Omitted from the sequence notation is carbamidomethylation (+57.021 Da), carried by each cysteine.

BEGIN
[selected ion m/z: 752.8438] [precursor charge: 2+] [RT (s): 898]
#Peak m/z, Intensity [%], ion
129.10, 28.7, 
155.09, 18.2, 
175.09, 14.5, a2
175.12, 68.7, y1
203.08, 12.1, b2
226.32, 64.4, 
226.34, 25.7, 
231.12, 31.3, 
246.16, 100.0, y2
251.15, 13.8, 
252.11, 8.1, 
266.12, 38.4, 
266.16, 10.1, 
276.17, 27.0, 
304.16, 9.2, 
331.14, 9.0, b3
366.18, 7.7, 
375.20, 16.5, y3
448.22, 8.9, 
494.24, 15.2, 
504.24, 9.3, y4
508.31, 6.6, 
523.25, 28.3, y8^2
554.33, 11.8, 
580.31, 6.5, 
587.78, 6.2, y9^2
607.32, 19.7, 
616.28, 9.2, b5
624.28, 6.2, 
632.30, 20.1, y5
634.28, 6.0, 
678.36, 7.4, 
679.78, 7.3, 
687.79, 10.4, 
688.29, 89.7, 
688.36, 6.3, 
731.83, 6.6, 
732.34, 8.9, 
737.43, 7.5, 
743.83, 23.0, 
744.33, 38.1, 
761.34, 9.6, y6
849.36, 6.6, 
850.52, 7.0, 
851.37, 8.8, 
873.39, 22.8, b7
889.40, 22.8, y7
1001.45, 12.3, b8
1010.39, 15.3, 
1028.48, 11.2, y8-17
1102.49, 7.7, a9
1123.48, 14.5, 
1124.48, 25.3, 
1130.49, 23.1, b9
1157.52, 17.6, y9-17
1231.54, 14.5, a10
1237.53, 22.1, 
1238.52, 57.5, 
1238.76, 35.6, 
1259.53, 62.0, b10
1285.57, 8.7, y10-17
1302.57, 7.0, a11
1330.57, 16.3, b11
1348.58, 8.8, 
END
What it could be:
1) MAQERQEQEEAR (confidence 0.99)
PTMs: none
Mass error: -0.4 ppm
Intensity explained: 41%
Cleavages seen: 10 of 11
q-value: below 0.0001
Species: Rattus norvegicus
Neutral mass: 1503.673 Da
Residues the ladder does not order: M1-A2

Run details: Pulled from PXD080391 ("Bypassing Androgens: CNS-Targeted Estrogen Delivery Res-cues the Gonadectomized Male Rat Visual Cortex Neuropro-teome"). The sample under study is from Rattus norvegicus. Recorded for this sample: strain: Brown Norway; material: visual cortex; treatment: orchiectomy. Proteolysis was carried out with trypsin. Spectra were acquired on Orbitrap Exploris 480.